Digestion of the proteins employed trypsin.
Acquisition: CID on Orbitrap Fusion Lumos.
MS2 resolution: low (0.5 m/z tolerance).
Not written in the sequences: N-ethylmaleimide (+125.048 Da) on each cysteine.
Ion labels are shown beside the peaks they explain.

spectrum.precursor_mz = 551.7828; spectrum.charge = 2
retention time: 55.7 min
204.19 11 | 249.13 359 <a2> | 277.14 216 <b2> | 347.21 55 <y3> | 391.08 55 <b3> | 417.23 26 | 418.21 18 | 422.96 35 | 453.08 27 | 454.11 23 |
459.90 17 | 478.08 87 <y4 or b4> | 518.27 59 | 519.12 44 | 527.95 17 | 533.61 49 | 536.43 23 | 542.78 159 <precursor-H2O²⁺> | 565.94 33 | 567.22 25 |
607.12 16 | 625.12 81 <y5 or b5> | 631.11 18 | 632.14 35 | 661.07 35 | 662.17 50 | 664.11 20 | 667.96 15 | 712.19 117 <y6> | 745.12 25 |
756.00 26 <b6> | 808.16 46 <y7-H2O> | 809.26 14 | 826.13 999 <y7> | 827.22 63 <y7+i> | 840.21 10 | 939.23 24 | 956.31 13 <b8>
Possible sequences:
1) YINSFMSLK	near certain, 99%
PTMs: none
Formula: C51H79N11O14S
Matched intensity: 77%
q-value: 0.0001
Order not fixed by the main ion series: Y1-I2, S4-M6, S7-L8